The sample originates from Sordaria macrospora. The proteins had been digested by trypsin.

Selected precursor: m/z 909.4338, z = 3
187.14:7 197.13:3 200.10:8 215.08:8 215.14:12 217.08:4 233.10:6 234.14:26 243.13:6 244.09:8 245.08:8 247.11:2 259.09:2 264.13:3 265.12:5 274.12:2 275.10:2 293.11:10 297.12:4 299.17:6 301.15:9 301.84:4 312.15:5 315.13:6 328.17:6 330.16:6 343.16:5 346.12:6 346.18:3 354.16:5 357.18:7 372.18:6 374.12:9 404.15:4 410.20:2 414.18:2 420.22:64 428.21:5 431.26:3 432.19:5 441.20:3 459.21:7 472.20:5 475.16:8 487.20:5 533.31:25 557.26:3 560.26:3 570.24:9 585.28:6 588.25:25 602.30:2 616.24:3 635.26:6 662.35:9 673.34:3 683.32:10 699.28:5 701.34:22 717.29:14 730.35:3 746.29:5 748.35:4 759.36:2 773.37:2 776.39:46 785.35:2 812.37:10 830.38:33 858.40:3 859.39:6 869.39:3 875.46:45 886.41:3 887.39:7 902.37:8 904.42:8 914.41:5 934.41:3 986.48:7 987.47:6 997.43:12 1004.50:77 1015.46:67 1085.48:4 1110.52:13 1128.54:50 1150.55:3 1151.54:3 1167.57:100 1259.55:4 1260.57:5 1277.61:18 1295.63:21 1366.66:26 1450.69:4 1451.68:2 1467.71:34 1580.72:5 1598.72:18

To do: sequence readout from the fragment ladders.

The precursor at m/z 909.4338, charge 3+, has a neutral mass of 2725.280 Da.

y series, read from the C-terminus, starting from water plus a proton (19.018):
y2 234.14: +215.12 = a gap consistent with K + S
y3 420.22: +186.08 = W
y4 533.31: +113.09 = L/I
y5 662.35: +129.04 = E
y6 776.39: +114.04 = N
y7 875.46: +99.07 = V
y8 1004.50: +129.04 = E
y9 1167.57: +163.07 = Y
y10 1295.63: +128.06 = Q
y11 1366.66: +71.03 = A
y12 1467.71: +101.05 = T
From the last y ion to the intact peptide (MH+): 1258.58 = a stretch that the mass alone does not identify

Beginning at a proton (1.007), read the b ions from the N-terminus:
b2 215.14: +214.13 = a gap consistent with L/I + T
b3 330.16: +115.02 = D
b4 459.21: +129.05 = E
b5 588.25: +129.04 = E
b6 701.34: +113.09 = L/I
b7 830.38: +129.04 = E
b8 887.39: +57.01 = G
b9 1015.46: +128.07 = Q
b10 1128.54: +113.08 = L/I

Across the two ladders, b 1128.54 to the complement of y 1467.71: 131.04 = M

Together the steps give {214.13}DEELEGQLMTAQYEVNELW{215.12}, with each open stretch written as its mass. Each L may be isoleucine.

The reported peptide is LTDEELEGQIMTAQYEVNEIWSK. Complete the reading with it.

LT accounts for the 214.13 gap (calc. 214.132).
SK accounts for the 215.12 gap (calc. 215.127).
The whole peptide comes to 2725.279 Da, against 2725.280 measured.

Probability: 99%
Ion assignments: 234.14 = y2, 420.22 = y3, 533.31 = y4, 662.35 = y5, 776.39 = y6, 875.46 = y7, 1004.50 = y8, 1167.57 = y9, 1295.63 = y10, 1366.66 = y11, 1467.71 = y12, 215.14 = b2, 330.16 = b3, 459.21 = b4, 588.25 = b5, 701.34 = b6, 830.38 = b7, 887.39 = b8, 1015.46 = b9, 1128.54 = b10, 759.36 = y6-NH3, 987.47 = y8-NH3, 1150.55 = y9-NH3, 1277.61 = y10-H2O, 1450.69 = y12-NH3, 197.13 = b2-H2O, 312.15 = b3-H2O, 441.20 = b4-H2O, 570.24 = b5-H2O, 683.32 = b6-H2O, 812.37 = b7-H2O, 869.39 = b8-H2O, 1110.52 = b10-H2O, 187.14 = a2, 560.26 = a5, 673.34 = a6, 200.10 = int(AQ), 215.08 = int(MT-H2O), 217.08 = int(TD), 233.10 = int(MT), 243.13 = int(EL), 244.09 = int(NE), 245.08 = int(DE), 259.09 = int(EE), 265.12 = int(YE-CO), 274.12 = int(WS), 275.10 = int(YE-H2O), 293.11 = int(YE), 297.12 = int(EGQ-H2O), 299.17 = int(GQI), 301.15 = int(TAQ), 315.13 = int(EGQ), 328.17 = int(IMT-H2O), 343.16 = int(EVN), 346.12 = int(TDE), 346.18 = int(IMT), 354.16 = int(EEL-H2O), 357.18 = int(NEI), 372.18 = int(EEL), 374.12 = int(DEE), 428.21 = int(LEGQ), 432.19 = int(MTAQ), 472.20 = int(EVNE), 475.16 = int(TDEE)